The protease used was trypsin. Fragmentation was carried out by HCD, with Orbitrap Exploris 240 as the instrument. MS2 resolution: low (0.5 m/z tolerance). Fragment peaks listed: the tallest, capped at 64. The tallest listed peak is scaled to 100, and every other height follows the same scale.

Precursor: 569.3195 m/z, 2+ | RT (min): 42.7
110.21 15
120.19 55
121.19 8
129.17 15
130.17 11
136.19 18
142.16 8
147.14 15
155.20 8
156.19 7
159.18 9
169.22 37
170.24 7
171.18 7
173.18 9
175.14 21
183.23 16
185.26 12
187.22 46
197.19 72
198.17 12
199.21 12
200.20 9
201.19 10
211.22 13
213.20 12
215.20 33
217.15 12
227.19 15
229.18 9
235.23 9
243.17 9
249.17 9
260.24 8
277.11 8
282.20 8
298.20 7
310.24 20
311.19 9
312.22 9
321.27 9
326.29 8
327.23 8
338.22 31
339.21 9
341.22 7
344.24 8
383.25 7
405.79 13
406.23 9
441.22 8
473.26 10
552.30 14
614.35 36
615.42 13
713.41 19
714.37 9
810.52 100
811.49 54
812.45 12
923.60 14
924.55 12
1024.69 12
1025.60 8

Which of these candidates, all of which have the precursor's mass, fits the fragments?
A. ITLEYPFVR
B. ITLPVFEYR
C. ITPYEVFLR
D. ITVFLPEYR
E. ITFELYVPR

ITLPVFEYR, option B. Matches (b and y ions) = 7 for A, 9 for B, 5 for C, 7 for D and 4 for E.

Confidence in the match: 99%
Peak annotations: 120.19: imm. F, 136.19: imm. Y, 175.14: y1, 187.22: a2, 197.19: b2-H2O, 215.20: b2, 310.24: b3-H2O, 338.22: y2, 405.79: y6++, 614.35: y4, 615.42: y4 M+1, 713.41: y5, 714.37: y5 M+1, 810.52: y6, 811.49: y6 M+1, 923.60: y7, 1024.69: y8, 1025.60: y8 M+1